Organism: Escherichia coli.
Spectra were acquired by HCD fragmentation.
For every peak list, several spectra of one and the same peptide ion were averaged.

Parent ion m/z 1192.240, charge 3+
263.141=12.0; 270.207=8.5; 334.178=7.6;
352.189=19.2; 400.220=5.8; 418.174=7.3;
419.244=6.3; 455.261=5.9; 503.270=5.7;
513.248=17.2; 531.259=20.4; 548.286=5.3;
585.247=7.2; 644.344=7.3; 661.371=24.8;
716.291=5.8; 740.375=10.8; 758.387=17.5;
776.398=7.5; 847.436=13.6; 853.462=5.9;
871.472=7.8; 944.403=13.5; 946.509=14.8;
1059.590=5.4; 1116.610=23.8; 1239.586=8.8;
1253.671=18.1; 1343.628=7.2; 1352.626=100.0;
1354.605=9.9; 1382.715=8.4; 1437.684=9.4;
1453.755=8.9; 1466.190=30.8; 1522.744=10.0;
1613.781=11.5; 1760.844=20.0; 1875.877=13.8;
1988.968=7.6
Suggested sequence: AIAGSMIGGIPETQEMLDFC[Carbamidomethyl]AEHGIVADIEMIR (99%)
Elemental formula: C153H248N40O50S4
Calculated mass: 3573.6976 Da
Share of listed intensity explained: 85%
Cleavages seen: 22 of 32
Order taken from the database: A1-S5, P11-E12, T13-M16, M31-R33
Peak annotations:
263.141=12.0 "n/a"; 270.207=8.5 "n/a"; 334.178=7.6 "n/a";
352.189=19.2 "n/a"; 400.220=5.8 "b5"; 418.174=7.3 "n/a";
419.244=6.3 "y3"; 455.261=5.9 "n/a"; 503.270=5.7 "a6";
513.248=17.2 "b6-H2O"; 531.259=20.4 "b6"; 548.286=5.3 "y4";
585.247=7.2 "internal PETQE"; 644.344=7.3 "b7"; 661.371=24.8 "y5";
716.291=5.8 "internal PETQEM"; 740.375=10.8 "b9-H2O"; 758.387=17.5 "b9";
776.398=7.5 "y6"; 847.436=13.6 "y7"; 853.462=5.9 "b10-H2O";
871.472=7.8 "b10"; 944.403=13.5 "n/a"; 946.509=14.8 "y8";
1059.590=5.4 "y9"; 1116.610=23.8 "y10"; 1239.586=8.8 "y21²⁺";
1253.671=18.1 "y11"; 1343.628=7.2 "y23-H2O²⁺"; 1352.626=100.0 "y23²⁺";
1354.605=9.9 "n/a"; 1382.715=8.4 "y12"; 1437.684=9.4 "y25²⁺";
1453.755=8.9 "y13"; 1466.190=30.8 "y26²⁺"; 1522.744=10.0 "y27²⁺";
1613.781=11.5 "y14"; 1760.844=20.0 "y15"; 1875.877=13.8 "y16";
1988.968=7.6 "y17"